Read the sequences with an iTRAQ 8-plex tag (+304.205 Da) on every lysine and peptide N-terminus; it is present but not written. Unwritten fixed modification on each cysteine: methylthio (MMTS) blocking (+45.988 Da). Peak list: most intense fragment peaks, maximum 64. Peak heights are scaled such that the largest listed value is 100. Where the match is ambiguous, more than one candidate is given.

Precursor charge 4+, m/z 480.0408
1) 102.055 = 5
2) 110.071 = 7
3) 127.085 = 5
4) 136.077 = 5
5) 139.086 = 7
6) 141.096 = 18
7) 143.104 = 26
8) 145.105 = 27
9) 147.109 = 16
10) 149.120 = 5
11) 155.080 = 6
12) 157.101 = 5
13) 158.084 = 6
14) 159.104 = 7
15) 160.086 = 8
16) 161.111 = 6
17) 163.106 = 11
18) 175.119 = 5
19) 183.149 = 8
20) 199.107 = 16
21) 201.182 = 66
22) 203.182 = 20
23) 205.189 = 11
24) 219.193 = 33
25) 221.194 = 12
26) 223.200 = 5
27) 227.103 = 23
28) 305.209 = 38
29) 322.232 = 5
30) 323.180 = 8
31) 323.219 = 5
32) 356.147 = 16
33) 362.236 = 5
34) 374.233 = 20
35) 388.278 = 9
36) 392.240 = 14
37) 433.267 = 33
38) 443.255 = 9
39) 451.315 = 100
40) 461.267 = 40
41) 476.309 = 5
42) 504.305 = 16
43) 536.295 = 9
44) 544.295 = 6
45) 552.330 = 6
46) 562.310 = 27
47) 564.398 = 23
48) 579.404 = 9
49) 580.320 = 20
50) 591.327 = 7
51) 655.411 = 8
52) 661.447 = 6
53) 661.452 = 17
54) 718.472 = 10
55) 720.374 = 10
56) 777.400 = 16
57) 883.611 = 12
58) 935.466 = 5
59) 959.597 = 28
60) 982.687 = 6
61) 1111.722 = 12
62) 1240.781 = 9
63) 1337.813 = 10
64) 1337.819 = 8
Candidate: SSTPEEVKK (very high, 99%)
Modifications: only the fixed ones
Elemental formula: C63[13C]21H145N20[15N]3O26
Calculated mass: 1916.1347 Da
Mass error: -0.3 ppm
Explained intensity: 32%
Bond coverage: 7 of 8
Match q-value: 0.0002
Protein match: Cofilin-1 (CFL1, P23528)
Organism: Homo sapiens
Observed mass: 1916.134 Da
Assigned peaks:
451.315,y1
461.267,b2-H2O
305.209,intact tag
562.310,b3-H2O
580.320,b3
392.240,b1
1111.722,y4
883.611,y2
1240.781,y5
1337.819,y6
982.687,y3
552.330,a3
935.466,b6
102.055,imm. E

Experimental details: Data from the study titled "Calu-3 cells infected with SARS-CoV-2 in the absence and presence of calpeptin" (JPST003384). The biological material was derived from Homo sapiens. Sample conditions: strain: Calu-3; material: cells. Proteins were subjected to digestion with trypsin. MS/MS acquired on TripleTOF 5600.